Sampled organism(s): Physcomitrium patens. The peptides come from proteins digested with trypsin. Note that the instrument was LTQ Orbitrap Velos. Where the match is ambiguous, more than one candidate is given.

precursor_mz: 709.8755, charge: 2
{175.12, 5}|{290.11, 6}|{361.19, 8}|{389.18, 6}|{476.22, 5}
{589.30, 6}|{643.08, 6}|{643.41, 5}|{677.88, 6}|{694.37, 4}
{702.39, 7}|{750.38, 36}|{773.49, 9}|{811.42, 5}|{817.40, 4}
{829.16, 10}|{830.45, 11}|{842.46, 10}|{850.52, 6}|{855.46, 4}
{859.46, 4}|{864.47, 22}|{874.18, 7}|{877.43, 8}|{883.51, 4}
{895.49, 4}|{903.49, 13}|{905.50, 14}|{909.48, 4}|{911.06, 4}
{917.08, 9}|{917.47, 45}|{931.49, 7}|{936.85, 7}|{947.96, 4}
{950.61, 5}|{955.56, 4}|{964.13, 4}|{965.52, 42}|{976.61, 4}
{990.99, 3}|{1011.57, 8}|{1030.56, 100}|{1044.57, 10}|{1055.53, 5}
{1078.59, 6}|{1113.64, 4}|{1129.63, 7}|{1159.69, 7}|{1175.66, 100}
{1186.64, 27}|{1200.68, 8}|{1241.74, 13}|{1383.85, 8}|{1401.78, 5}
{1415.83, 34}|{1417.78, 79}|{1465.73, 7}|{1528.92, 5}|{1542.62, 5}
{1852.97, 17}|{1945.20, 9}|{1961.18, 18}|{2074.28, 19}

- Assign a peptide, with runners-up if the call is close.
  TMGVLSQLIWDR (confidence 0.99)

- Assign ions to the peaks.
  y1 at 175.12 | b3 at 290.11 | b4 at 389.18 | y3 at 476.22 | b6 at 589.30 | y5 at 702.39 | b8 at 830.45 | y7 at 917.47 | y8 at 1030.56 | y9 at 1129.63 | y10 at 1186.64

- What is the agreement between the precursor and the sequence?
  From the calculated m/z, 709.8767, an error of -1.6 ppm follows.

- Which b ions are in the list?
  b3, b4, b6 and b8.

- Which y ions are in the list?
  y1, y3, y5, y7, y8, y9 and y10.

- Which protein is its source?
  Citrate synthase (A0A7I4C514), residues 412 to 423; it is shared, with other genes numbering 1.